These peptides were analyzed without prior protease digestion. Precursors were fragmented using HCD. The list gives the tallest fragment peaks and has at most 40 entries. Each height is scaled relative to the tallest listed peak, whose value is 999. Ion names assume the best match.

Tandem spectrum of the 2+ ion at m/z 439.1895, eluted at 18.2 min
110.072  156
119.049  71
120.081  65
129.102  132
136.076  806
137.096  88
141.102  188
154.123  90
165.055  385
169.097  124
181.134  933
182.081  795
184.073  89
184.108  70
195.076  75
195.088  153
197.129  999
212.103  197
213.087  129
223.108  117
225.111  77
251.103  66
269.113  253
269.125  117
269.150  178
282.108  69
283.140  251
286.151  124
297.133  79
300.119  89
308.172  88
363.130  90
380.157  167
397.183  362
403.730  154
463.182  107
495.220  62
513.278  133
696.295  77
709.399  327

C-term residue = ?
Tyrosine, Y.

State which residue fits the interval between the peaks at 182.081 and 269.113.
Observed 87.032, residue mass 87.032, matched to serine (S).

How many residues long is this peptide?
Its length is 8 residues.

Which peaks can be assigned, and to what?
y1 +Y 182.081
y2 +S 269.113
b2 +NP 212.103
b3 +G 269.125
b4 +Q 397.183
b7 +PDS 696.295
y2-18 251.103
y4-18 463.182
b2-17 195.076
b4-17 380.157
a2 184.108
int PDS-18 282.108
int PGQ 283.140
int PDS 300.119
int PGQPD 495.220
imm Y 136.076

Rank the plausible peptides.
NPGQPDSY, probability 99%

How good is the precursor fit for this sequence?
The deviation from the calculated m/z of 439.1880 is +3.5 ppm.

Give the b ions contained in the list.
b2, b3, b4 and b7.